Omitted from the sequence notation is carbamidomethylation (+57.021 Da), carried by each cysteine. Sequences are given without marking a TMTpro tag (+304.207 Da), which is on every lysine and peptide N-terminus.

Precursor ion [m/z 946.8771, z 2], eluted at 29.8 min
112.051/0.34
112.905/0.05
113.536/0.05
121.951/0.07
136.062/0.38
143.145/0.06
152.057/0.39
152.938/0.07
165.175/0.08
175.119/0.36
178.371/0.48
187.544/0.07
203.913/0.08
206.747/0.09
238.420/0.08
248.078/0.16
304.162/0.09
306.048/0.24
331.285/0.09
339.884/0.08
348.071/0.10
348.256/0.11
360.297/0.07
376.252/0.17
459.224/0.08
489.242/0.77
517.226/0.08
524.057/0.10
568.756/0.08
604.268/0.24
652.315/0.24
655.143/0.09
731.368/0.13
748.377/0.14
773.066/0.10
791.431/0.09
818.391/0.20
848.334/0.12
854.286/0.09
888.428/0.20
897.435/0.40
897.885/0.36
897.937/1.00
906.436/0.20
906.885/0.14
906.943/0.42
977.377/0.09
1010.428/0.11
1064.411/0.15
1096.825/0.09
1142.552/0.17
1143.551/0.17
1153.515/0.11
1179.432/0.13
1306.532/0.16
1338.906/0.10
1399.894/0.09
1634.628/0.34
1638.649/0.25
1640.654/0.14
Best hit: AGNS[Phospho]DSEEDDANER
How sure: 0.99
Modified residues: phosphorylation on S4
Chemical formula: C63[13C]7H111N20[15N]2O37P
Matched intensity: 28%
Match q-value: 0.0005
Organism: Mus musculus
Residues the ladder does not order: G2-S4, E8-D9, A11-N12
Fragment matches: 489.242 y4, 897.885 precursor-H3PO4 2+, 175.119 y1, 604.268 y5, 818.391 b6-H3PO4, 376.252 b1, 1306.532 b10-H3PO4, 1064.411 y9, 1179.432 y10, 731.368 b5-H3PO4, 848.334 y7, 348.256 a1, 304.162 y2, 977.377 y8

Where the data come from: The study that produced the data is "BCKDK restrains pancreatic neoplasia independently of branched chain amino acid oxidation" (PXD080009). Sample from Mus musculus. Recorded for this sample: material: pancreas tissue; extract: phosphopeptide enrichment (Fe-NTA). Proteolysis: trypsin. Acquisition: HCD on Orbitrap Fusion Lumos.